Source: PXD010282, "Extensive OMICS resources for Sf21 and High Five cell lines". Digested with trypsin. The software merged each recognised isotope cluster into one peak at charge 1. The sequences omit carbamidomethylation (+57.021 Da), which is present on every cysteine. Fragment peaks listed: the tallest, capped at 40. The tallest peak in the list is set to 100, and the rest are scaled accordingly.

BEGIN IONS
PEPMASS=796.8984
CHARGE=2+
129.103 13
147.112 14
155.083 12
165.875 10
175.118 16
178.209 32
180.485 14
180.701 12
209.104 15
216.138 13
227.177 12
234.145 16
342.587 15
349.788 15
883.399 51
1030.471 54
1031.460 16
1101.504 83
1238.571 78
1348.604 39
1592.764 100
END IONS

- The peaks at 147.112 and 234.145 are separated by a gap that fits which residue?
  Peak-to-peak difference 87.033; matches serine (S), residue mass 87.032.

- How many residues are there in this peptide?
  The peptide is 13 residues long.

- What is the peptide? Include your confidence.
  1. LLQHAFFQQDMSK (0.99)

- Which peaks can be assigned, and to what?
  y(1)-H2O = 129.103, y(1) = 147.112, internal-HA = 209.104, y(2)-H2O = 216.138, b(2) = 227.177, y(2) = 234.145, y(7) = 883.399, y(8) = 1030.471, y(9) = 1101.504, y(10) = 1238.571, y(11)-H2O = 1348.604

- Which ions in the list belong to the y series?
  y1, y2, y7, y8, y9 and y10.

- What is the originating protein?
  Mitogen-activated protein kinase kinase kinase kinase (LOC118276807, A0A9R0DY66, Spodoptera frugiperda), residues 273 to 285 (other genes whose proteins hold it: 2).

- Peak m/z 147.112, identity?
  The peak at m/z 147.112 is the ion y(1), which here means the last residue (K), charge 1+.